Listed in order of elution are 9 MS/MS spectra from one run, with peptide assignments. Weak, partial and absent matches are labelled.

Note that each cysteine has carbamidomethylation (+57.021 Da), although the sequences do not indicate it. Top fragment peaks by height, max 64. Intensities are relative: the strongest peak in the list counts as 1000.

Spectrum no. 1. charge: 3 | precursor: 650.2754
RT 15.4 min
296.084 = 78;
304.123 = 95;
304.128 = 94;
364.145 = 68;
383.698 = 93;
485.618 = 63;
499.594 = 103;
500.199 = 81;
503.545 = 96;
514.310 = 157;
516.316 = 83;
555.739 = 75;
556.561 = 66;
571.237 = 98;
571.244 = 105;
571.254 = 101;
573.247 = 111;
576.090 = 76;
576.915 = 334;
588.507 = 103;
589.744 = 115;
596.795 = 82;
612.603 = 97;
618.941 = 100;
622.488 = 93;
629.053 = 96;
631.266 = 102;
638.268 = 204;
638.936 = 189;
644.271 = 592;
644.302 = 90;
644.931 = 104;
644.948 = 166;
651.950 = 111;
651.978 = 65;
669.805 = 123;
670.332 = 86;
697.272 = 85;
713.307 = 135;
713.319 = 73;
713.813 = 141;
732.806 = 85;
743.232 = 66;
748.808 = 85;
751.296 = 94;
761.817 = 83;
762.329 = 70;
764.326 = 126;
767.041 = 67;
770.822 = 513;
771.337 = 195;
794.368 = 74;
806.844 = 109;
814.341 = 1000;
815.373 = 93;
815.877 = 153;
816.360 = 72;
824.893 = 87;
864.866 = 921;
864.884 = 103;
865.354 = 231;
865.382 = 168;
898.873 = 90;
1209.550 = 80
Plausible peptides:
1. GYTSDSEVY[Phospho]TDHGRPGK: 98%
Modifications: phosphorylation on Y9; Mass error: +2.2 ppm
Fragment assignments:
814.341  y14++
864.866  y15++
644.271  precursor-H2O+++
770.822  y13++
576.915  y15+++
514.310  y5
713.813  y12++ isotope
713.307  y12++
669.805  y11++
631.266  y16+++
304.128  b3-H2O
383.698  y7++
761.817  y13-H2O++
1209.550  y10
555.739  y9++

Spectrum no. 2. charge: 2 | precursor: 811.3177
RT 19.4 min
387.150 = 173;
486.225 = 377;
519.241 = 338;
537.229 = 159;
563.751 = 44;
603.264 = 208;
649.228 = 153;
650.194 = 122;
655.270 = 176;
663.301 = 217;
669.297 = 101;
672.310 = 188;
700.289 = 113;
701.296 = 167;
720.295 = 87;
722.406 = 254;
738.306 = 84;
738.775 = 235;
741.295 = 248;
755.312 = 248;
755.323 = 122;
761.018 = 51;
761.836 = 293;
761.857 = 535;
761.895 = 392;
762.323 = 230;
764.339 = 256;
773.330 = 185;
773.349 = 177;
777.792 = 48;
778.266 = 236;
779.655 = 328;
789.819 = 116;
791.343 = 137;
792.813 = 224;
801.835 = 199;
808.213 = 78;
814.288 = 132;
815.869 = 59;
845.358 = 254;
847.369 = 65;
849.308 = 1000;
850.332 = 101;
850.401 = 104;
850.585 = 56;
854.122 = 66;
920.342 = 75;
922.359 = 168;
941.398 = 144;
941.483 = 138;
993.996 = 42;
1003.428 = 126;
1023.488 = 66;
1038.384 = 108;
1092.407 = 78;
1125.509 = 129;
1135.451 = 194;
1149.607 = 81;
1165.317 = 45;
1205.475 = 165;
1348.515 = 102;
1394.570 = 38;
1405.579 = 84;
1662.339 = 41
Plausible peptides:
1. ESAEADGLAESSY[Phospho]GR: 85%
Modifications: phosphorylation on Y13; Mass error: -5.9 ppm
Fragment assignments:
849.308  y7
778.266  y6
762.323  precursor-H3PO4++
773.330  b8
1205.475  y11
649.228  y5
755.323  b8-H2O
1405.579  y13

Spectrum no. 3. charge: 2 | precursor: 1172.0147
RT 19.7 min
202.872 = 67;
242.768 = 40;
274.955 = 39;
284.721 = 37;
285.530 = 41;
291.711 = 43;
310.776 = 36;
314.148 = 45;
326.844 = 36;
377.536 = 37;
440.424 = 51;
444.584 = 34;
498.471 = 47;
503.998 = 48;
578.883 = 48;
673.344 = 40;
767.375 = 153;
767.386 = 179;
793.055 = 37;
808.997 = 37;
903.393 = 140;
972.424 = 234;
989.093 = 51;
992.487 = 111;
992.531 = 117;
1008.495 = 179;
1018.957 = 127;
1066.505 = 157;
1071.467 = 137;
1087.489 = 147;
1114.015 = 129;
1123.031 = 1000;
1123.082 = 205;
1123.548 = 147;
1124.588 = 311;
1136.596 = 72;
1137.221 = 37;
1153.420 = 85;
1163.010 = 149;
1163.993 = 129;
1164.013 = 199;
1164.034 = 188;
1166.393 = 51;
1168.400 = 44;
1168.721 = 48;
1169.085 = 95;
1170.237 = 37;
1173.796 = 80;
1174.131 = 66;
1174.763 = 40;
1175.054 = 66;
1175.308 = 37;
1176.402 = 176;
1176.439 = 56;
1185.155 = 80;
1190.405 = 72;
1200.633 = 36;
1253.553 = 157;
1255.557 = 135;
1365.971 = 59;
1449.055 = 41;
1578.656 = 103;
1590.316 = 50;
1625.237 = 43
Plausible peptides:
1. LPQSSSSESSPPS[Phospho]PQPTKVS[Phospho]R: 30%
2. LPQSSSSESS[Phospho]PPSPQPTKVS[Phospho]R: 20%
3. LPQSSSSESSPPS[Phospho]PQPT[Phospho]KVSR: 10%
4. LPQSSSSES[Phospho]SPPSPQPTKVS[Phospho]R: 5%
The site of the modification is ambiguous.
Fragment assignments for the leading candidate:
1123.031  precursor-H3PO4++
972.424  b10-H2O
767.386  y6
1066.505  y20-H3PO4++
1253.553  b13-H3PO4
1163.010  precursor-H2O++
1087.489  b11
903.393  b9
992.487  y8

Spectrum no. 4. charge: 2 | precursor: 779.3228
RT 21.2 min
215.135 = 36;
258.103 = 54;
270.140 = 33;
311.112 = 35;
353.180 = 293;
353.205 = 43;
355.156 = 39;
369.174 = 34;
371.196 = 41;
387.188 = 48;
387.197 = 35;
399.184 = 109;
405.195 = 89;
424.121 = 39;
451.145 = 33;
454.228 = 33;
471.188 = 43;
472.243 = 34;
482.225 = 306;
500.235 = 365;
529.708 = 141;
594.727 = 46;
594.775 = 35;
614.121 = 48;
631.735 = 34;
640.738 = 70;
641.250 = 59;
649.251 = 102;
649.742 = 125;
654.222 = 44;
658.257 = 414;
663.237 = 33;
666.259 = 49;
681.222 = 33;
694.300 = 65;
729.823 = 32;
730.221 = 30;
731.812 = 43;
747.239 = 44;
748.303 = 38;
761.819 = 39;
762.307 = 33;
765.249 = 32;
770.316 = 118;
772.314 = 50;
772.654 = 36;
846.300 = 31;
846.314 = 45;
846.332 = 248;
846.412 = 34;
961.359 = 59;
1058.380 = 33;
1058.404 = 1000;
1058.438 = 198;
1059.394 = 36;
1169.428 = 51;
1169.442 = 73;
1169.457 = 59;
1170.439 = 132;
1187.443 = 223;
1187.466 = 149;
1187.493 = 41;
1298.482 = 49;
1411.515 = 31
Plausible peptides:
1. EIQEPDPTY[Phospho]EEK: 99%
Modifications: phosphorylation on Y9; Mass error: +1.7 ppm
Fragment assignments:
1058.404  y8
658.257  y10++
500.235  b4
482.225  b4-H2O
353.180  b3-H2O
846.332  y6
1187.443  y9
529.708  y8++
1170.439  y9-NH3
649.742  y10-NH3++
770.316  precursor-H2O++
649.251  y10-H2O++
405.195  y3
1169.442  y9-H2O
694.300  b6-H2O
961.359  y7
1298.482  y10-NH3
387.188  y3-H2O
371.196  b3
215.135  a2
472.243  a4
1411.515  b11

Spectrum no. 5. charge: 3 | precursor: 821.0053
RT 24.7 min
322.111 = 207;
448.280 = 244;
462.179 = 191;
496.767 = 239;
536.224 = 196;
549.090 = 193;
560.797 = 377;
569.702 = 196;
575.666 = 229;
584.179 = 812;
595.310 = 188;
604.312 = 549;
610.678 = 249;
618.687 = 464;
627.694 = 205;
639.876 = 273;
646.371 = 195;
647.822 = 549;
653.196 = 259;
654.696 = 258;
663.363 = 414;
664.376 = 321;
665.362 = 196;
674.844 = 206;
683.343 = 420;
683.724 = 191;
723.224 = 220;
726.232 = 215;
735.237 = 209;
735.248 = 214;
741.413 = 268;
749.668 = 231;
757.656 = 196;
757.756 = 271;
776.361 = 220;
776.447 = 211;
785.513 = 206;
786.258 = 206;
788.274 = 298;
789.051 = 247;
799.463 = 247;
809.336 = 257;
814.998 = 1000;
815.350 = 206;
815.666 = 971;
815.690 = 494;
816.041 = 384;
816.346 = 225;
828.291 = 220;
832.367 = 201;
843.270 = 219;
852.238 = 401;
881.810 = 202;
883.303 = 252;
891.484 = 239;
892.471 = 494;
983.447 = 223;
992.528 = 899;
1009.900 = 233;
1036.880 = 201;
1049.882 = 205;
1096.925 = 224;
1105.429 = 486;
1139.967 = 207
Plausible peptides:
1. DS[Phospho]HSSEEDEASSQTDLSQTISK: 35%
2. DSHS[Phospho]SEEDEASSQTDLSQTISK: 30%
3. DSHSS[Phospho]EEDEASSQTDLSQTISK: 30%
The site of the modification is ambiguous.
Fragment assignments for the leading candidate:
814.998  precursor-H2O+++
992.528  y9
584.179  b10++
604.312  y11++
647.822  y12++
1105.429  b20-H2O++
618.687  b11-H2O++
683.343  y13++
663.363  y6
852.238  b7
560.797  y10++
448.280  y4
496.767  y9++
891.484  y8
843.270  b15++
726.232  b13-H2O++
776.447  y7
735.237  b13++
322.111  b3-H3PO4
674.844  y13-NH3++
627.694  b11++
595.310  y11-H2O++

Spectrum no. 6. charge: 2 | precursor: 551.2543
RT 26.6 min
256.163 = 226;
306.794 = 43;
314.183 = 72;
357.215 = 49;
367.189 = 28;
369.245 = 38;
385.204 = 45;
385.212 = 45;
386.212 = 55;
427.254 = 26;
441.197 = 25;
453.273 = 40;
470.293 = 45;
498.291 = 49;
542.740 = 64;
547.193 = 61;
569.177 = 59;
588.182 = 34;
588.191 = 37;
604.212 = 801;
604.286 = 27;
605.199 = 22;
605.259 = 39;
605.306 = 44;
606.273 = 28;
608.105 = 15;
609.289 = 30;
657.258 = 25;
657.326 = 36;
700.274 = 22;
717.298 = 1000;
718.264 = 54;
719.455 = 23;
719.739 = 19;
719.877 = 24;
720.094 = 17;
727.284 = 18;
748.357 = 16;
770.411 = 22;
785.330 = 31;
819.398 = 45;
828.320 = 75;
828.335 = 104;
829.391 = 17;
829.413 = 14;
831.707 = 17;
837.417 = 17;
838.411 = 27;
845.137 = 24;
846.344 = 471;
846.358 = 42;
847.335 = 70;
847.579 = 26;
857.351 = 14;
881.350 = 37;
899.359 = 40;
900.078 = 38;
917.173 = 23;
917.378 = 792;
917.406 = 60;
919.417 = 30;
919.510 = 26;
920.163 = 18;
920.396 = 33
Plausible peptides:
1. ALAELGY[Phospho]ER: 99%
Modifications: phosphorylation on Y7; Mass error: +3.4 ppm
Fragment assignments:
717.298  y5
604.212  y4
917.378  y7
846.344  y6
256.163  b3
828.335  y6-H2O
542.740  precursor-NH3++
547.193  y3
357.215  a4
498.291  b5
385.212  b4
899.359  y7-H2O
427.254  LAEL internal
700.274  y5-NH3

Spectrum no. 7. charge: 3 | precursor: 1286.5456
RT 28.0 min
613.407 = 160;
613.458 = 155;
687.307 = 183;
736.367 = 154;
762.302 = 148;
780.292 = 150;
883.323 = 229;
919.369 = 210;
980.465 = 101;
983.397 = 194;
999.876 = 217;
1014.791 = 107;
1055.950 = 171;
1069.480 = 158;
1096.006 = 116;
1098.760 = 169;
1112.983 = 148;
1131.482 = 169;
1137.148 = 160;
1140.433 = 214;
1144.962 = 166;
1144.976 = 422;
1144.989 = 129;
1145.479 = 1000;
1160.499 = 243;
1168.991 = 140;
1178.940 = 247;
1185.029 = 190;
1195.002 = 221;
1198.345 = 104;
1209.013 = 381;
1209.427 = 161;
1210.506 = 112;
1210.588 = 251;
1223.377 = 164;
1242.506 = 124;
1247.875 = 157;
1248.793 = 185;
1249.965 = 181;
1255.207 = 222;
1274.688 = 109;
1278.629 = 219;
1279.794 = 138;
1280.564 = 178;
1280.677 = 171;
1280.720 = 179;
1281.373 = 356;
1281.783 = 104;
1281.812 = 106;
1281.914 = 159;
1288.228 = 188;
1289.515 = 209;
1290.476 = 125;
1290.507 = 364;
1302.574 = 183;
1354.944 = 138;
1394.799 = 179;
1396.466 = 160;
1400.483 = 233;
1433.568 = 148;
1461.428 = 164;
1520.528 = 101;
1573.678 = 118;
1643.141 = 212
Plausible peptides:
1. TCESSNTSATTTSIQPNLENSNSSSELNS[Phospho]SQSESAK: 15%
2. TCESSNTSATTTSIQPNLENSNSSSELNSS[Phospho]QSESAK: 15%
3. TCESSNTSATTTSIQPNLENSNSSSELNSSQS[Phospho]ESAK: 10%
4. TCESSNTSATTTSIQPNLENSNSSSELNSSQSES[Phospho]AK: 5%
The site of the modification is ambiguous.
Fragment assignments for the leading candidate:
1145.479  y21++ isotope
1144.976  y21++
1209.013  y22++
1140.433  b11
1280.564  precursor-H2O+++
780.292  b7
1433.568  y13
1242.506  y11-NH3
1096.006  y21-H3PO4++

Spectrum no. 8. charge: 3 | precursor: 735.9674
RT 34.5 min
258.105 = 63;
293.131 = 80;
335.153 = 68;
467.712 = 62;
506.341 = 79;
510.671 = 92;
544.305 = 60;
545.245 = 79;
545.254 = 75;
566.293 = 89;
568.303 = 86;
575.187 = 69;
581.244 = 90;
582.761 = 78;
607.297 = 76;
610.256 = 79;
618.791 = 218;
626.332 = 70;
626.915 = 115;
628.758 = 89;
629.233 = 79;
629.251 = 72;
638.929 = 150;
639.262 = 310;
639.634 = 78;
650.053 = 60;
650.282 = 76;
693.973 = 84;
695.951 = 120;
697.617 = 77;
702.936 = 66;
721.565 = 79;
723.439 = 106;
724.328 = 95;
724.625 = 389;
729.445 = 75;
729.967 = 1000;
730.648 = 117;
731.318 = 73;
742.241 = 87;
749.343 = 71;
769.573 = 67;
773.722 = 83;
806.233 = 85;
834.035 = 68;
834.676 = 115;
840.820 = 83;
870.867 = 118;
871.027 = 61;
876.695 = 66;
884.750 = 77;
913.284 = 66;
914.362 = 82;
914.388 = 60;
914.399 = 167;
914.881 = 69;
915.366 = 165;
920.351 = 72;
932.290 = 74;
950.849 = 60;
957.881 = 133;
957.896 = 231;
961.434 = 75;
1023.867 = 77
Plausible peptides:
1. QYSSY[Phospho]NFFRPDNEEAMK: 85%
Modifications: phosphorylation on Y5; Mass error: -3.2 ppm
Fragment assignments:
729.967  precursor-H2O+++
639.262  y15+++ isotope
957.896  y15++
618.791  y10++
638.929  y15+++
870.867  y13++
806.233  b6-NH3
914.362  y14++
545.254  y9++
920.351  b14-H2O++
749.343  y12++

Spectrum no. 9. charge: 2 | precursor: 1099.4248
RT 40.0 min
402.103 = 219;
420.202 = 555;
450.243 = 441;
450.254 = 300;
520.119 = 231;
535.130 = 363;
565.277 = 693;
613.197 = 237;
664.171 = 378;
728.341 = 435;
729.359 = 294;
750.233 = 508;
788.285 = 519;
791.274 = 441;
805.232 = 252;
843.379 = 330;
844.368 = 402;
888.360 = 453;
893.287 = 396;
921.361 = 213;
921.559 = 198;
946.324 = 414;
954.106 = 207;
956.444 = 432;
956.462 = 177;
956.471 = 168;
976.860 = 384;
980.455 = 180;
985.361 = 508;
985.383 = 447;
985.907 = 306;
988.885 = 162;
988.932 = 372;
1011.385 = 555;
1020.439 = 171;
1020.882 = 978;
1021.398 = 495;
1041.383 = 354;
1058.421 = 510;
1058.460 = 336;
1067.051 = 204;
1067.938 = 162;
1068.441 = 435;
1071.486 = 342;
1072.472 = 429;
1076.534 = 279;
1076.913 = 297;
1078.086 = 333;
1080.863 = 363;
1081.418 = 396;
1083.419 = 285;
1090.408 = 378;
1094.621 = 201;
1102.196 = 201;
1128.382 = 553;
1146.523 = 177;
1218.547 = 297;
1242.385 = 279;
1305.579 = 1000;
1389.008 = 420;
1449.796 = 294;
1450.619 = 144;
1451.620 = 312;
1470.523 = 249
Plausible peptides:
1. SAAEM[Oxidation]Y[Phospho]GSSFDLDYDFQR: 50%
2. S[Phospho]AAEM[Oxidation]YGSSFDLDYDFQR: 30%
3. SAAEM[Oxidation]YGS[Phospho]SFDLDYDFQR: 5%
The site of the modification is ambiguous.
Fragment assignments for the leading candidate:
1305.579  y10
565.277  y4
1011.385  y16-H2O++
450.243  y3
728.341  y5
956.444  y7
893.287  b8
1090.408  precursor-H2O++
535.130  M[Oxidation]Y[Phospho]GS internal
1071.486  y8
843.379  y6
1218.547  y9
1242.385  b11
1470.523  b13
520.119  EM[Oxidation]Y[Phospho] internal

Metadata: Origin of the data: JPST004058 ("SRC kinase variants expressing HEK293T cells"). The sample derives from Homo sapiens. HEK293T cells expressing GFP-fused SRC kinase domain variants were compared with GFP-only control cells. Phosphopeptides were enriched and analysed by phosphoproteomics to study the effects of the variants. Sample conditions: strain: HEK293T; material: cell lysate; extract: TiO2 phosphopeptide enrichment. Digested with trypsin.